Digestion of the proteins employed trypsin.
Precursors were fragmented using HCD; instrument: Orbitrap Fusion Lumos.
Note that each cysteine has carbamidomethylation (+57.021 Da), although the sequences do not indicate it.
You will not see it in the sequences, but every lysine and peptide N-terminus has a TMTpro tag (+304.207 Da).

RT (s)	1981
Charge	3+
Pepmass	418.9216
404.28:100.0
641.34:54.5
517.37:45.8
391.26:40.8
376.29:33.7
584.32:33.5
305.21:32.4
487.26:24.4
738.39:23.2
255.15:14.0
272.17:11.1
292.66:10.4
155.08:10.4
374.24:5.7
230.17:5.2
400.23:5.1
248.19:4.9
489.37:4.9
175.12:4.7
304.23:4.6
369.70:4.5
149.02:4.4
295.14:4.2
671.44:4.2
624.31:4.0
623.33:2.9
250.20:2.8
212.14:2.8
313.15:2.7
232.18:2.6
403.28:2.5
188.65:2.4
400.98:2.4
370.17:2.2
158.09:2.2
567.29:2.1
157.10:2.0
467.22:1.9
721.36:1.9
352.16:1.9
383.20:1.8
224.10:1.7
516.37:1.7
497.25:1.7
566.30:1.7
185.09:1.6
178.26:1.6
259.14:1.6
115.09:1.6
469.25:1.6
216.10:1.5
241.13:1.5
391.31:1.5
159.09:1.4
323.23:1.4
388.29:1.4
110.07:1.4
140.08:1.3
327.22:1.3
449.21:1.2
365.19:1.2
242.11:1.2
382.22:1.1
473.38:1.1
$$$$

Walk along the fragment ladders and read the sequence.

The precursor sits at m/z 418.9216 with charge 3+, so the neutral mass is 1253.743 Da.

For the y series, read from the C-terminus and start from water plus a proton (19.018):
y1 175.12: +156.10 = R
y2 272.17: +97.05 = P
y3 400.23: +128.06 = Q
y4 487.26: +87.03 = S
y5 584.32: +97.06 = P
y6 641.34: +57.02 = G
y7 738.39: +97.05 = P
Remaining mass between the last y ion and MH+: 516.36 = a gap that may be L/I + V, after taking off the terminal +304.21 (this step gives no order)

The b series goes from the N-terminus, and its starting value is a proton (1.007):
b1 404.28: +403.27 = V with the terminal +304.21
b2 517.37: +113.09 = L/I
b4 671.44: +154.07 = a gap that may be G + P (this step gives no order)

The sequence assigned to this spectrum is VLPGPSQPR, and its computed mass is 1253.742 Da. The mass differences alone cannot distinguish L from I.

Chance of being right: 99%
Peak annotations: 404.28 b1 | 641.34 y6 | 517.37 b2 | 376.29 a1 | 584.32 y5 | 305.21 intact tag | 487.26 y4 | 738.39 y7 | 255.15 y2-NH3 | 272.17 y2 | 292.66 y5(2+) | 155.08 int PG | 400.23 y3 | 489.37 a2 | 175.12 y1 | 369.70 y7(2+) | 295.14 int PSQ-H2O | 671.44 b4 | 624.31 y6-NH3 | 623.33 y6-H2O | 313.15 int PSQ | 370.17 int GPSQ | 158.09 y1-NH3 | 567.29 y5-NH3 | 157.10 int PS-CO | 467.22 int PGPSQ | 721.36 y7-NH3 | 383.20 y3-NH3 | 224.10 int GPS-H2O | 566.30 y5-H2O | 185.09 int PS | 469.25 y4-H2O | 216.10 int SQ | 242.11 int GPS | 382.22 y3-H2O